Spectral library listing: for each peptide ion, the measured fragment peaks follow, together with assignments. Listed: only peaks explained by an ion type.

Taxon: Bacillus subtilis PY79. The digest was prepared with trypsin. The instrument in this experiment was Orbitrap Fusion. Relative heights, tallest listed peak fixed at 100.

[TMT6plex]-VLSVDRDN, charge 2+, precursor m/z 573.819
mz:112.087 ab:3.26 imm R-NH3
mz:133.061 ab:3.01 y_1
mz:230.171 ab:64.28 tag ion
mz:301.244 ab:13.53 a_1
mz:329.239 ab:18.24 b_1
mz:387.163 ab:9.57 y_3-NH3
mz:404.190 ab:13.62 y_3
mz:442.324 ab:9.19 b_2
mz:450.281 ab:6.35 b_6 2+
mz:511.345 ab:3.60 b_3-H2O
mz:529.357 ab:22.79 b_3
mz:565.308 ab:45.32 parent-NH3 2+
mz:610.415 ab:3.54 b_4-H2O
mz:628.424 ab:11.08 b_4
mz:688.291 ab:3.39 y_6-NH3
mz:705.319 ab:5.72 y_6
mz:743.452 ab:29.04 b_5
mz:801.377 ab:8.92 y_7-NH3
mz:818.404 ab:15.57 y_7
mz:882.528 ab:3.56 b_6-NH3
mz:997.552 ab:4.62 b_7-NH3
mz:1014.580 ab:28.31 b_7
mz:1146.628 ab:100.00 parent
Certainty: 99%

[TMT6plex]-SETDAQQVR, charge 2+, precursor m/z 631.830
mz:101.071 ab:10.92 imm Q
mz:112.087 ab:3.13 imm R-NH3
mz:158.093 ab:9.64 y_1-NH3
mz:175.119 ab:35.56 y_1
mz:200.104 ab:3.04 internal AQ
mz:230.171 ab:37.68 tag ion
mz:257.161 ab:4.38 y_2-NH3
mz:274.188 ab:5.60 y_2
mz:289.208 ab:7.99 a_1
mz:317.203 ab:8.65 b_1
mz:328.162 ab:5.93 internal AQQ
mz:385.221 ab:4.05 y_3-NH3
mz:418.251 ab:4.95 a_2
mz:446.246 ab:17.92 b_2
mz:519.301 ab:3.21 a_3
mz:530.308 ab:3.90 y_4
mz:547.295 ab:10.45 b_3
mz:584.318 ab:3.66 y_5-NH3
mz:601.344 ab:98.27 y_5
mz:644.311 ab:4.46 b_4-H2O
mz:662.322 ab:100.00 b_4
mz:699.345 ab:3.51 y_6-NH3
mz:716.369 ab:8.66 y_6
mz:733.359 ab:44.64 b_5
mz:817.419 ab:25.40 y_7
mz:833.421 ab:11.02 a_6
mz:861.417 ab:46.57 b_6
mz:946.462 ab:13.39 y_8
mz:961.481 ab:12.48 a_7
mz:971.467 ab:4.99 b_7-H2O
mz:972.454 ab:4.41 b_7-NH3
mz:989.476 ab:30.91 b_7
Certainty: 99%

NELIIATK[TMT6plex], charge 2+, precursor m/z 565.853
mz:102.055 ab:3.58 imm E
mz:199.181 ab:10.29 internal LI-CO
mz:215.139 ab:2.10 internal EL-CO
mz:216.098 ab:24.90 a_2
mz:226.082 ab:14.29 b_2-H2O
mz:227.067 ab:2.35 b_2-NH3
mz:227.176 ab:5.24 internal LI
mz:230.170 ab:27.61 tag ion
mz:243.134 ab:1.99 internal EL
mz:244.093 ab:79.49 b_2
mz:329.182 ab:6.19 a_3
mz:339.167 ab:7.46 b_3-H2O
mz:340.151 ab:9.01 b_3-NH3
mz:357.177 ab:80.96 b_3
mz:376.276 ab:35.23 y_1
mz:459.313 ab:1.95 y_2-H2O
mz:470.262 ab:6.77 b_4
mz:477.324 ab:46.78 y_2
mz:530.350 ab:7.34 y_3-H2O
mz:548.362 ab:79.59 y_3
mz:643.433 ab:4.96 y_4-H2O
mz:661.445 ab:100.00 y_4
mz:774.529 ab:38.26 y_5
mz:887.613 ab:8.70 y_6
Certainty: 99%

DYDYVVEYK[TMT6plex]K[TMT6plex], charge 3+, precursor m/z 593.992
mz:136.076 ab:34.06 imm Y
mz:230.170 ab:27.53 tag ion
mz:251.103 ab:100.00 a_2
mz:279.098 ab:31.07 b_2
mz:376.276 ab:20.26 y_1
mz:378.167 ab:3.95 internal DYV
mz:394.125 ab:33.05 b_3
mz:733.535 ab:10.76 y_2
mz:896.595 ab:32.65 y_3
mz:1025.641 ab:47.34 y_4
mz:1124.708 ab:83.00 y_5
mz:1223.778 ab:36.75 y_6
mz:1386.839 ab:18.78 y_7
mz:1501.867 ab:10.53 y_8
mz:1502.870 ab:11.64 y_8 isotope
Certainty: 99%